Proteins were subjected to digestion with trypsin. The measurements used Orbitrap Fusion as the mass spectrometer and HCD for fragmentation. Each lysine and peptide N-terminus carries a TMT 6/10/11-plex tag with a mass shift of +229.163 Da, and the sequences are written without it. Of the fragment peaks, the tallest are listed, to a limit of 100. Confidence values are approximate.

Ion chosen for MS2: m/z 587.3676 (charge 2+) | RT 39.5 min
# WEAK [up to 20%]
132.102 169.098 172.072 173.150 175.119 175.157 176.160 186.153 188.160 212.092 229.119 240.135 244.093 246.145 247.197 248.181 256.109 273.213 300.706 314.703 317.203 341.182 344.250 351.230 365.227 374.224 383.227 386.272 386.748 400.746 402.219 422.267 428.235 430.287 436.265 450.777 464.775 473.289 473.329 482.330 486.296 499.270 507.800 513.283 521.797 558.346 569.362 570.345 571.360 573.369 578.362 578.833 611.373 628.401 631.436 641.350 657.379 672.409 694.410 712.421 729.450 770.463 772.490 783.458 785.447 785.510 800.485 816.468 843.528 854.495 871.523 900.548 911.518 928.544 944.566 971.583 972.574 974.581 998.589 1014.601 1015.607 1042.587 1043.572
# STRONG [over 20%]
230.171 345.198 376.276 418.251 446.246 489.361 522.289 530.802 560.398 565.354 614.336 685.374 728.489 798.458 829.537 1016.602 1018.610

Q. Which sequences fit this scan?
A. DTPAALK
Certainty: confident

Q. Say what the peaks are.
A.
- y1, 376.28
- y5, 728.49
- cleaved tag, 230.17
- b1, 345.20
- b2, 446.25
- a2, 418.25
- b5, 685.37
- y6, 829.54
- y2, 489.36
- y3, 560.40
- b4, 614.34
- b6, 798.46
- internal PAA, 240.14
- prec-H2O^2+, 578.36
- y4, 631.44
- a5, 657.38
- a6, 770.46
- a1, 317.20
- b2-H2O, 428.24
- internal TPAA, 341.18